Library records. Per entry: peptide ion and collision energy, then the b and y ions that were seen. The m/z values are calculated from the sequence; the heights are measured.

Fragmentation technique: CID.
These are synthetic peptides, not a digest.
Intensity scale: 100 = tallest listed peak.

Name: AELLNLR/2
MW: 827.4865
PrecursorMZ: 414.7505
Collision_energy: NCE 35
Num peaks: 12
175.119 3 y(1)
201.087 52 b(2)
288.203 5 y(2)
314.171 26 b(3)
314.711 18 y(5)(2+)
379.232 4 y(6)(2+)
402.246 27 y(3)
427.255 9 b(4)
515.330 46 y(4)
541.298 2 b(5)
628.414 100 y(5)
654.382 1 b(6)

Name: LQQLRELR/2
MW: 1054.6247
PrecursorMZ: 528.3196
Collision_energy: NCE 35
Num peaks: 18
175.119 19 y(1)
242.150 8 b(2)
287.177 2 y(4)(2+)
288.203 100 y(2)
343.719 2 y(5)(2+)
370.208 4 b(3)
384.722 1 b(6)(2+)
407.748 4 y(6)(2+)
417.246 7 y(3)
441.264 2 b(7)(2+)
471.778 5 y(7)(2+)
483.293 3 b(4)
573.347 2 y(4)
639.394 7 b(5)
686.431 2 y(5)
768.436 96 b(6)
814.489 3 y(6)
881.520 20 b(7)

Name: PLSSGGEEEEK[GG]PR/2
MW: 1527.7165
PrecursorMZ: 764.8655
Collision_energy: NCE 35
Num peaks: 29
272.172 48 y(2)
298.176 18 b(3)
385.208 4 b(4)
442.230 4 b(5)
451.222 1 y(6)(2+)
499.251 2 b(6)
514.310 73 y(3)
515.744 11 y(7)(2+)
544.254 4 y(8)(2+)
572.765 13 y(9)(2+)
616.281 14 y(10)(2+)
628.294 18 b(7)
629.283 3 b(11)(2+)
643.352 53 y(4)
659.797 100 y(11)(2+)
716.339 24 y(12)(2+)
757.336 4 b(8)
772.395 39 y(5)
886.379 16 b(9)
901.437 70 y(6)
1015.421 22 b(10)
1030.480 23 y(7)
1087.501 40 y(8)
1144.523 58 y(9)
1231.555 48 y(10)
1257.559 46 b(11)
1318.587 88 y(11)
1354.612 1 b(12)
1431.671 4 y(12)

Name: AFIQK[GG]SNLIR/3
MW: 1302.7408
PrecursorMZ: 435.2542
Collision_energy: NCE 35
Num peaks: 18
175.119 2 y(1)
219.113 15 b(2)
288.203 10 y(2)
301.685 1 y(5)(2+)
332.197 5 b(3)
351.700 3 b(5)(2+)
395.216 2 b(6)(2+)
401.287 12 y(3)
422.754 7 y(6)(2+)
452.238 4 b(7)(2+)
460.255 5 b(4)
486.783 18 y(7)(2+)
508.780 4 b(8)(2+)
515.330 9 y(4)
543.325 100 y(8)(2+)
602.362 4 y(5)
616.859 2 y(9)(2+)
702.393 1 b(5)

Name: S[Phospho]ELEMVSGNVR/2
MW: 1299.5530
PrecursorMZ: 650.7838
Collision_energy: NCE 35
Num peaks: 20
274.187 5 y(2)
297.048 4 b(2)
381.700 3 y(7)(2+)
388.230 5 y(3)
410.132 22 b(3)
445.252 34 y(4)
446.221 8 y(8)(2+)
502.763 21 y(9)(2+)
532.284 100 y(5)
539.175 24 b(4)
567.285 3 y(10)(2+)
631.352 52 y(6)
670.215 10 b(5)
762.393 52 y(7)
769.284 18 b(6)
856.316 7 b(7)
891.435 40 y(8)
1004.519 6 y(9)
1027.380 2 b(9)
1126.449 6 b(10)

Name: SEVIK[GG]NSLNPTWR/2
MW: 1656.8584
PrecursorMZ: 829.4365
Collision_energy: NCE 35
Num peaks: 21
316.150 8 b(3)
361.198 5 y(2)
429.234 4 b(4)
462.246 3 y(3)
559.299 100 y(4)
615.323 12 y(9)(2+)
671.372 29 b(5)
673.342 35 y(5)
721.399 10 y(11)(2+)
785.415 8 b(6)
786.426 13 y(6)
872.447 3 b(7)
873.458 17 y(7)
985.531 12 b(8)
987.501 32 y(8)
1099.574 34 b(9)
1196.627 1 b(10)
1229.639 15 y(9)
1297.675 3 b(11)
1342.723 2 y(10)
1483.754 5 b(12)

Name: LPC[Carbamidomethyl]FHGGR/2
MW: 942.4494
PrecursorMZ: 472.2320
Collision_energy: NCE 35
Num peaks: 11
211.144 2 b(2)
289.162 6 y(3)
367.164 22 y(6)(2+)
371.175 4 b(3)
415.690 100 y(7)(2+)
426.221 9 y(4)
518.243 2 b(4)
573.289 10 y(5)
655.302 3 b(5)
733.320 16 y(6)
830.373 2 y(7)

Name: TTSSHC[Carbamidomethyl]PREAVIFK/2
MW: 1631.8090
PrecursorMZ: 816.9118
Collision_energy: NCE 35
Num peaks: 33
294.181 18 y(2)
386.158 1 b(7)(2+)
407.265 14 y(3)
431.761 2 y(7)(2+)
464.209 1 b(8)(2+)
480.287 2 y(8)(2+)
506.334 10 y(4)
514.226 13 b(5)
528.730 4 b(9)(2+)
560.303 5 y(9)(2+)
564.249 15 b(10)(2+)
577.371 12 y(5)
613.783 57 b(11)(2+)
628.832 13 y(10)(2+)
670.325 100 b(12)(2+)
672.348 10 y(11)(2+)
674.256 23 b(6)
706.413 8 y(6)
715.864 19 y(12)(2+)
743.859 54 b(13)(2+)
766.388 8 y(13)(2+)
771.309 23 b(7)
927.410 4 b(8)
959.567 43 y(8)
1056.453 10 b(9)
1119.598 25 y(9)
1127.490 10 b(10)
1226.558 30 b(11)
1256.657 6 y(10)
1339.642 48 b(12)
1343.689 5 y(11)
1430.721 2 y(12)
1486.711 7 b(13)

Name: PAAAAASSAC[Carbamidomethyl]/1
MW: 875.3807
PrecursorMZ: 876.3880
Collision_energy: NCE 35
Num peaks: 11
311.171 18 b(4)
337.118 11 y(3)
382.208 48 b(5)
424.150 2 y(4)
495.187 20 y(5)
540.278 18 b(7)
566.224 38 y(6)
627.310 100 b(8)
637.261 23 y(7)
698.347 23 b(9)
708.298 39 y(8)

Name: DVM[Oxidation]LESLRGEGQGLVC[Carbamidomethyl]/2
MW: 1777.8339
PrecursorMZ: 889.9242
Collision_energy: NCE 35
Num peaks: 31
278.117 8 y(2)
362.138 2 b(3)
391.201 1 y(3)
448.222 6 y(4)
475.222 1 b(4)
576.281 4 y(5)
604.265 4 b(5)
633.302 22 y(6)
666.317 2 b(12)(2+)
691.297 2 b(6)
694.827 19 b(13)(2+)
751.369 44 b(14)(2+)
762.345 2 y(7)
782.877 3 y(14)(2+)
800.904 100 b(15)(2+)
804.381 6 b(7)
819.367 23 y(8)
832.411 2 y(15)(2+)
960.482 32 b(8)
975.468 12 y(9)
1017.503 4 b(9)
1088.552 3 y(10)
1146.546 44 b(10)
1175.584 10 y(11)
1203.567 7 b(11)
1304.626 3 y(12)
1331.626 22 b(12)
1388.647 4 b(13)
1417.710 2 y(13)
1501.732 30 b(14)
1600.800 12 b(15)

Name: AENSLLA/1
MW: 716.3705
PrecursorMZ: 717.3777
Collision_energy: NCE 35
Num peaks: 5
315.130 7 b(3)
402.162 3 b(4)
515.246 66 b(5)
517.298 2 y(5)
628.330 100 b(6)

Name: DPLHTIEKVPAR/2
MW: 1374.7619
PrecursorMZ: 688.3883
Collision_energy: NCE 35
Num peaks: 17
343.209 4 y(3)
442.277 4 y(4)
463.230 2 b(4)
517.287 8 b(9)(2+)
525.806 13 y(9)(2+)
564.278 2 b(5)
570.372 5 y(5)
582.348 6 y(10)(2+)
630.875 100 y(11)(2+)
677.362 2 b(6)
699.415 5 y(6)
806.404 3 b(7)
812.499 6 y(7)
913.547 10 y(8)
934.499 2 b(8)
1033.568 2 b(9)
1050.605 3 y(9)

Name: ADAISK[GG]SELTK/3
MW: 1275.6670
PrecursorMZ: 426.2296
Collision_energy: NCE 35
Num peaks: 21
147.113 2 y(1)
187.071 20 b(2)
248.160 5 y(2)
258.108 10 b(3)
289.163 1 y(5)(2+)
350.685 3 b(6)(2+)
361.245 13 y(3)
371.193 10 b(4)
394.201 2 b(7)(2+)
410.232 17 y(6)(2+)
453.748 78 y(7)(2+)
458.225 5 b(5)
490.287 6 y(4)
510.290 40 y(8)(2+)
515.264 2 b(9)(2+)
545.809 100 y(9)(2+)
565.788 2 b(10)(2+)
577.319 21 y(5)
603.322 28 y(10)(2+)
700.362 1 b(6)
906.489 3 y(7)